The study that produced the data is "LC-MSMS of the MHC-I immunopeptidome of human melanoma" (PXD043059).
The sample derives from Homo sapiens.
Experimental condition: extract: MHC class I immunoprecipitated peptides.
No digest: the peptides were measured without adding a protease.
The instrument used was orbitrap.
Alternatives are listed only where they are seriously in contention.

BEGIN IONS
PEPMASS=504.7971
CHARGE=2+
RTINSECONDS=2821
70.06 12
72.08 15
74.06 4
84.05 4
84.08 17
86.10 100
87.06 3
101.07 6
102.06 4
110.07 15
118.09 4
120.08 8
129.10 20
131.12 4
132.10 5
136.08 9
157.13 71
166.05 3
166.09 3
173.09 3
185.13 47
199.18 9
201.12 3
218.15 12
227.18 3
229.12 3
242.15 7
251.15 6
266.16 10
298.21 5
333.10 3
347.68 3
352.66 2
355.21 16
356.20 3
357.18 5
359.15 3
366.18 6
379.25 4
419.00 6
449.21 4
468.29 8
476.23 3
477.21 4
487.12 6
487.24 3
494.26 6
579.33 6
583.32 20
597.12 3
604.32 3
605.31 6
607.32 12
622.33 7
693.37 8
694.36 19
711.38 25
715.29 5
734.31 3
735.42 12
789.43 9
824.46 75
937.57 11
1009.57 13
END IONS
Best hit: ALLQDLHKA 0.99
Calculated monoisotopic mass: 1007.5764 Da
Intensity explained: 69%
Backbone bonds with an ion: 6 of 8
Protein: Cilia- and flagella-associated protein 119 (CFAP119, A1A4V9)
Ions assigned: y2 218.15, y3 355.21, y4 468.29, y5 583.32, y6 711.38, y6(2+) 356.20, y7 824.46, b2 185.13, b3 298.21, y2-NH3 201.12, y6-H2O 693.37, y6-NH3 694.36, y6-NH3(2+) 347.68, a2 157.13, int LL-CO 199.18, int LL 227.18, int DL 229.12, int LQ 242.15, int LH 251.15, int HK 266.16, int LQD 357.18, int DLH 366.18, int LHK 379.25, imm Q-NH3 84.05, imm K-NH3 84.08, imm L/I 86.10, imm Q 101.07, imm H 110.07